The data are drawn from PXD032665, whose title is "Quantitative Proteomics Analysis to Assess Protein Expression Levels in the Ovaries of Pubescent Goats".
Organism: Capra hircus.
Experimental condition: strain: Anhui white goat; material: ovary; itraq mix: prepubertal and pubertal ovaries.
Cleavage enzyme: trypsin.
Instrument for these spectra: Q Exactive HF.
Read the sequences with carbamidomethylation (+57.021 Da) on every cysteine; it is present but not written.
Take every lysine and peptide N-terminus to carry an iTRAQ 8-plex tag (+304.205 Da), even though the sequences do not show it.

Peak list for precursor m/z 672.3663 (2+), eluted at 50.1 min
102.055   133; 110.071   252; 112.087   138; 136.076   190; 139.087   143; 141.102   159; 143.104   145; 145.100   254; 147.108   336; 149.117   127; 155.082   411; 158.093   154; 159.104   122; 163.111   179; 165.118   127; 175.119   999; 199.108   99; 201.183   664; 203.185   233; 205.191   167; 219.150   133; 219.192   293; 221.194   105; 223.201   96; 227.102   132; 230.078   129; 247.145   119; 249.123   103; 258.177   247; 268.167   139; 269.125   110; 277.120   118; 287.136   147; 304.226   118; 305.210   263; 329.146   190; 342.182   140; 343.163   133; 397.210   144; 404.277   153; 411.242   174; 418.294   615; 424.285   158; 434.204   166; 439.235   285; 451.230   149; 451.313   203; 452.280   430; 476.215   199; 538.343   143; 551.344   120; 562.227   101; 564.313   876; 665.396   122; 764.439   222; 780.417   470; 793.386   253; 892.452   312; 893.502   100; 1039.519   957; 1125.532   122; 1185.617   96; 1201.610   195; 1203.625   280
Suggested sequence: FVNDIFER (leaning) / FVNDLFER (doubtful)
The I/L forms fit the peaks equally well.
Measured neutral mass: 1342.718 Da
Identified fragments for the first candidate: 175.119 (y1), 564.313 (y4), 780.417 (b4), 452.280 (b1), 892.452 (y7), 305.210 (intact tag), 793.386 (y6), 329.146 (VND internal), 434.204 (y3-NH3), 424.285 (a1), 158.093 (y1-NH3), 451.230 (y3), 287.136 (y2-NH3), 112.087 (imm. R-NH3), 343.163 (NDI internal), 102.055 (imm. E), 665.396 (b3), 551.344 (b2), 893.502 (b5)